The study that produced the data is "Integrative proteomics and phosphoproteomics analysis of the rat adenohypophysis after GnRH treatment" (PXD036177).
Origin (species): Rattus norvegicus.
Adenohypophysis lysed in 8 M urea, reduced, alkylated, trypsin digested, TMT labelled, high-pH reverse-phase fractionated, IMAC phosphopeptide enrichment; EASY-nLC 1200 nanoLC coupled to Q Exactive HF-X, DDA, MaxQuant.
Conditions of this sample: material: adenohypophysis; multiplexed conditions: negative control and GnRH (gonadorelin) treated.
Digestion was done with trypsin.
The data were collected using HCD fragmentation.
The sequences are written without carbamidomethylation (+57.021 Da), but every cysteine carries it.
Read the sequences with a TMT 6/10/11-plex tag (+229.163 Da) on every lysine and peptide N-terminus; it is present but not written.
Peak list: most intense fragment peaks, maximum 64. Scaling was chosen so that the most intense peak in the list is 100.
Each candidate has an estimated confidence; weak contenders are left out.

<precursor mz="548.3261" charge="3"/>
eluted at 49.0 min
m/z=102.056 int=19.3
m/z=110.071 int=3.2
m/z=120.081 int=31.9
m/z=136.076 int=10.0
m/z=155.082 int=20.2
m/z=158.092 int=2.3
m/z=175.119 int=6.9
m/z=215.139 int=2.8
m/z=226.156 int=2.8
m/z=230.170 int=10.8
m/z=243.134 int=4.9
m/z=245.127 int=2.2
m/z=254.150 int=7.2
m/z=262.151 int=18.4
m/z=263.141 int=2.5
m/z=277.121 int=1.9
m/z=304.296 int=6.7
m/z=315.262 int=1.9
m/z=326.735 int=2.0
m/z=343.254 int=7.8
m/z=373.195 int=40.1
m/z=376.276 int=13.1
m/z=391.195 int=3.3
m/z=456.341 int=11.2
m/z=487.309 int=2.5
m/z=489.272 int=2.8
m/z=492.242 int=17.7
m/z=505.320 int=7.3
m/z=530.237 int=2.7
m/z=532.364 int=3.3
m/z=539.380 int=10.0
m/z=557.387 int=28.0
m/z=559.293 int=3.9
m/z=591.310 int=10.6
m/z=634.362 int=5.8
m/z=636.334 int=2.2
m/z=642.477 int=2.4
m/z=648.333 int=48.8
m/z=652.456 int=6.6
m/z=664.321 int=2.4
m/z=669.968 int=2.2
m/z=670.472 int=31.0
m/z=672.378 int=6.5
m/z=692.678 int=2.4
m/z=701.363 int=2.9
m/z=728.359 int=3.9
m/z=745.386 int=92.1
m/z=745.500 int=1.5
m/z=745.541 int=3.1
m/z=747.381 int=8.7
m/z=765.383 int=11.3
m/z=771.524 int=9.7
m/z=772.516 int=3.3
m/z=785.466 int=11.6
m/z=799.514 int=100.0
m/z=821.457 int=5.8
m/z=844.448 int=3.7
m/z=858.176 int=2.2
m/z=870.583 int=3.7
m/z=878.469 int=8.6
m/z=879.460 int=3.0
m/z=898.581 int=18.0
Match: LLTLEVPGVTESR, probability 99%
Precursor error: +3.7 ppm; Share of listed intensity explained: 75%; Backbone bonds with an ion: 12 of 12; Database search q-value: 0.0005; Protein match: RNA helicase (Mov10, A6K3P8); Observed mass: 1641.956 Da; Residues whose order the peaks leave open: none
Fragment assignments: immonium E (102.056); int PG (155.082); y1-17 (158.092); y1 (175.119); int LT (215.139); cleaved tag (230.170); int LE (243.134); y2-17 (245.127); int VPG (254.150); y2 (262.151); a1 (315.262); b1 (343.254); y7^2 (373.195); y3 (391.195); b2 (456.341); y4 (492.242); b3-18 (539.380); b3 (557.387); y5 (591.310); a4 (642.477); y6 (648.333); b4-18 (652.456); b4 (670.472); y7-17 (728.359); y7 (745.386); a5 (771.524); b5 (799.514); y8 (844.448); a6 (870.583); b6 (898.581)